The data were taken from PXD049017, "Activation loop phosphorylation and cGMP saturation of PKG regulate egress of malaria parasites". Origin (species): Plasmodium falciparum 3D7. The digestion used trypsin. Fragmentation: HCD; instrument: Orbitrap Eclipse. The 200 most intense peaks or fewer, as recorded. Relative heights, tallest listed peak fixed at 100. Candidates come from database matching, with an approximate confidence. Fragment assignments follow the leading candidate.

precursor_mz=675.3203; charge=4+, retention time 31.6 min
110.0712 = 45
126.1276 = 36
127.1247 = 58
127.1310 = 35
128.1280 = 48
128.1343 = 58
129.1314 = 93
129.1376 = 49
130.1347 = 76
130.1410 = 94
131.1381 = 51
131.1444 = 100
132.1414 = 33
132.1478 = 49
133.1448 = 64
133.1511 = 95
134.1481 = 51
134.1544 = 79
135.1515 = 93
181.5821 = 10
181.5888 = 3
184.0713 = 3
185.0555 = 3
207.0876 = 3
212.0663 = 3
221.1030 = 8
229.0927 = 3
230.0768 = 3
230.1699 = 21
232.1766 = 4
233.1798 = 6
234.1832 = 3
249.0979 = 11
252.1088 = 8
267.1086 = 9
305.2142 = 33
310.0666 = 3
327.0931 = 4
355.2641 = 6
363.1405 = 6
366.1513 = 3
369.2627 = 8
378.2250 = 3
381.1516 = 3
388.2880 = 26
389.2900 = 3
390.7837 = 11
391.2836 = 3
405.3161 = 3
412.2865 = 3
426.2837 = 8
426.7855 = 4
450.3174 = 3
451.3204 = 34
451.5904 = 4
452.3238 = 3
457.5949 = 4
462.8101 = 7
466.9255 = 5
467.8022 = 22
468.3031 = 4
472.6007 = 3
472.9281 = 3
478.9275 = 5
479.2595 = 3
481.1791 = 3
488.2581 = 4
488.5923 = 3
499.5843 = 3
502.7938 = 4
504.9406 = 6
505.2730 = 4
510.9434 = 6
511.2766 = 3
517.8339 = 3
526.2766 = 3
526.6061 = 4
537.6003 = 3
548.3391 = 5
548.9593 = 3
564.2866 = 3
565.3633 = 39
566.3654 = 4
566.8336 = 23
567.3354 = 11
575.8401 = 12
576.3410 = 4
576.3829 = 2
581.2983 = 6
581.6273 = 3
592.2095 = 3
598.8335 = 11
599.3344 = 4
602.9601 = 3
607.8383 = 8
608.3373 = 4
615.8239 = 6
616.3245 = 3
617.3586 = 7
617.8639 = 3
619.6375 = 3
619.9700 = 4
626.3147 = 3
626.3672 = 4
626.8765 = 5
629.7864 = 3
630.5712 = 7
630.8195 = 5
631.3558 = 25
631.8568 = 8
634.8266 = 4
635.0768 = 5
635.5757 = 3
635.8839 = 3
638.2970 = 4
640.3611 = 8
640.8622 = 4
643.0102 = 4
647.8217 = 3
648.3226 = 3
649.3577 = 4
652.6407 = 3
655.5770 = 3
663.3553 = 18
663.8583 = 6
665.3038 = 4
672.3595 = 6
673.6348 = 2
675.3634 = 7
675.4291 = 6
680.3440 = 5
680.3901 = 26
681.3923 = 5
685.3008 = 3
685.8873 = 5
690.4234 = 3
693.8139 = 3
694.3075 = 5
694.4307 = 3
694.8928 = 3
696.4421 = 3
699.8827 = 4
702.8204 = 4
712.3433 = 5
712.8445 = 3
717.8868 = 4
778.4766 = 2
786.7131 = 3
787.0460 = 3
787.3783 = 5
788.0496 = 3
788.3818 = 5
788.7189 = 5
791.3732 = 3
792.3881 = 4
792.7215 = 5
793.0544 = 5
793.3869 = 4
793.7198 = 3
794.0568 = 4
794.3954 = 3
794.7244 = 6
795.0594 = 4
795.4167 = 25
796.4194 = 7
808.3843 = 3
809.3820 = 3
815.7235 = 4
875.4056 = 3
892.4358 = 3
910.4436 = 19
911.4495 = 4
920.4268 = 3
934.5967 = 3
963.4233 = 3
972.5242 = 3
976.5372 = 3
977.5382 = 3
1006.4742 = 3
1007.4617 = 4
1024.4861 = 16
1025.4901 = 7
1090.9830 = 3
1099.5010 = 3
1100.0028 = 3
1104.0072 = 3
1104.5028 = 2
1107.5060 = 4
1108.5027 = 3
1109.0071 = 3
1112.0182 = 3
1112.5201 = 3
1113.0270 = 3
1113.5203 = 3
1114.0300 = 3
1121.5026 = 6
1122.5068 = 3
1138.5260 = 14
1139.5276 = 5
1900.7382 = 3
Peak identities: 451.3204 y1, 565.3633 y2, 680.3901 y3, 795.4167 y4, 910.4436 y5, 1024.4861 y6, 1138.5260 y7, 638.2970 y8(2+), 702.8204 y9(2+), 369.2627 b1(2+), 426.2837 b2(2+), 647.8217 b5(2+), 712.3433 b6(2+), 673.6348 b11(3+), 548.3391 y2-NH3, 892.4358 y5-H2O, 1006.4742 y6-H2O, 1007.4617 y6-NH3, 1121.5026 y7-NH3, 629.7864 y8-NH3(2+), 693.8139 y9-H2O(2+), 694.3075 y9-NH3(2+), 934.5967 b3-H3PO4, 467.8022 b3-H3PO4(2+), 581.2983 b4-H2O(2+), 598.8335 b5-H3PO4(2+), 229.0927 internal NN, 230.0768 internal ND, 249.0979 internal EH-H2O, 252.1088 internal HN, 267.1086 internal EH, 363.1405 internal EHN-H2O, 366.1513 internal HNN, 381.1516 internal EHN, 481.1791 internal HNND, 110.0712 imm. H, 305.2142 cleaved tag, 126.1276 reporter ion, 127.1247 reporter ion, 127.1310 reporter ion, 128.1280 reporter ion, 128.1343 reporter ion, 129.1314 reporter ion, 129.1376 reporter ion, 130.1347 reporter ion, 130.1410 reporter ion, 131.1381 reporter ion, 131.1444 reporter ion, 132.1414 reporter ion, 132.1478 reporter ion, 133.1448 reporter ion, 133.1511 reporter ion, 134.1481 reporter ion, 134.1544 reporter ion, 135.1515 reporter ion, 426.7855 b2(2+)+i, 452.3238 y1+i, 468.3031 b3-H3PO4(2+)+i, 566.3654 y2+i, 599.3344 b5-H3PO4(2+)+i, 648.3226 b5(2+)+i, 681.3923 y3+i, 712.8445 b6(2+)+i, 796.4194 y4+i, 911.4495 y5+i, 1025.4901 y6+i, 1122.5068 y7-NH3+i, 1139.5276 y7+i
Possible peptides:
1) [TMTpro]-K[TMTpro]NT[Phospho]M[Oxidation]DEHNNDDDNK[TMTpro] (confidence 0.99)
PTMs: a TMTpro tag on the N-terminus, a TMTpro tag on K1, phosphorylation on T3, oxidation on M4 and a TMTpro tag on K14; Chemical formula: C88[13C]21H176N25[15N]6O43PS; Precursor error: -0.1 ppm; Backbone bonds with an ion: 11 of 13; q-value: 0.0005; Source protein: Uncharacterized protein (PF3D7_0704000, C0H4K3); Position in protein: 2207-2220; Measured neutral mass: 2697.252 Da; Residues the ladder does not order: T3-D5